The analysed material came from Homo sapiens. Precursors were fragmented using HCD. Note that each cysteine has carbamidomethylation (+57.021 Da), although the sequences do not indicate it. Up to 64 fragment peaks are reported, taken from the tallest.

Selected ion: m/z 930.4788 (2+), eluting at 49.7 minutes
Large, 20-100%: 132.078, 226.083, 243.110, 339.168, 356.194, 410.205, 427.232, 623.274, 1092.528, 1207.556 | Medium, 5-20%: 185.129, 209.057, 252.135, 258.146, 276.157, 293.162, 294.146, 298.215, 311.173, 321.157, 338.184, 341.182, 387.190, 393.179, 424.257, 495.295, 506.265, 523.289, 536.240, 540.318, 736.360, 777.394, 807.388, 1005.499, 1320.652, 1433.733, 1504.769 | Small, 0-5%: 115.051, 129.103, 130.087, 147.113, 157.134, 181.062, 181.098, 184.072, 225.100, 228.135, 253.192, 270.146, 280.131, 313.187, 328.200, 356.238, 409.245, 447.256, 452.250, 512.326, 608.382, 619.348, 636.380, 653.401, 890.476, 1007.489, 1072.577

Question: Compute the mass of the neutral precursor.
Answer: It comes to 1858.943 Da, via (m/z − 1.00728) × 2.

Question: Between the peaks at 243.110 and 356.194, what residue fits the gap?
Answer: Here the gap is 113.084, a match for leucine or isoleucine (L/I) with its residue mass of 113.084.

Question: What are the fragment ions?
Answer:
147.113	y1
276.157	y2
536.240	y4
623.274	y5
736.360	y6
807.388	y7
1005.499	y9
1092.528	y10
1207.556	y11
1320.652	y12
1433.733	y13
1504.769	y14
243.110	b2
356.194	b3
427.232	b4
540.318	b5
653.401	b6
129.103	y1-H2O
130.087	y1-NH3
258.146	y2-H2O
387.190	y3-H2O
225.100	b2-H2O
226.083	b2-NH3
338.184	b3-H2O
339.168	b3-NH3
410.205	b4-NH3
523.289	b5-NH3
636.380	b6-NH3
328.200	a3
512.326	a5
157.134	internal-IA-CO
185.129	internal-IA
252.135	internal-PTA-H2O
270.146	internal-PTA
298.215	internal-IAL
313.187	internal-QIA

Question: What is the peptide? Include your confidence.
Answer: NQIALLDSPTALSMEEK - very strong